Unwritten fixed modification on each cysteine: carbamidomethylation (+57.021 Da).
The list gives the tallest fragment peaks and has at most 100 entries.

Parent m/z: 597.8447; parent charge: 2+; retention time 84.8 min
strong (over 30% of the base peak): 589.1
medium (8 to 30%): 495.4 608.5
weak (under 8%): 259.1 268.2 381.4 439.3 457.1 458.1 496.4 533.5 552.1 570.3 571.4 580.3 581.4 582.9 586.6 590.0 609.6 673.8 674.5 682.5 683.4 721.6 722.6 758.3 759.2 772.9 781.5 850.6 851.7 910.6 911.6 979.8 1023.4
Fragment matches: 381.4 is y3, 457.1 is b4-NH3, 458.1 is b4-NH3 isotope, 495.4 is y4, 496.4 is y4 isotope, 570.3 is b5-NH3, 571.4 is b5-NH3 isotope, 589.1 is prec-H2O++, 608.5 is y5, 609.6 is y5 isotope, 683.4 is b6-NH3, 721.6 is y6, 722.6 is y6 isotope, 850.6 is y7, 851.7 is y7 isotope, 910.6 is b8-NH3, 911.6 is b8-NH3 isotope
Best candidate: QSEELINIIK[Label:13C(6)15N(2)], probability 99%
Chemical formula: C46[13C]6H91N11[15N]2O18 | Calculated mass: 1193.6747 Da | Explained intensity: 81% | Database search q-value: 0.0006 | Protein: Pyridine nucleotide-disulfide oxidoreductase (NWMN_0557, A0A0H3KB76) | Location: 399-408 | Precursor neutral mass: 1193.675 Da

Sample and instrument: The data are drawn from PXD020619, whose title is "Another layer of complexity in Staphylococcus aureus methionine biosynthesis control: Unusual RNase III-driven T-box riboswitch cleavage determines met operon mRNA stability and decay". The biological source of the sample is Staphylococcus aureus subsp. aureus str. Newman. Enzyme used for proteolysis: trypsin. Peptide fragmentation: CID. MS2 resolution: low (0.5 m/z tolerance).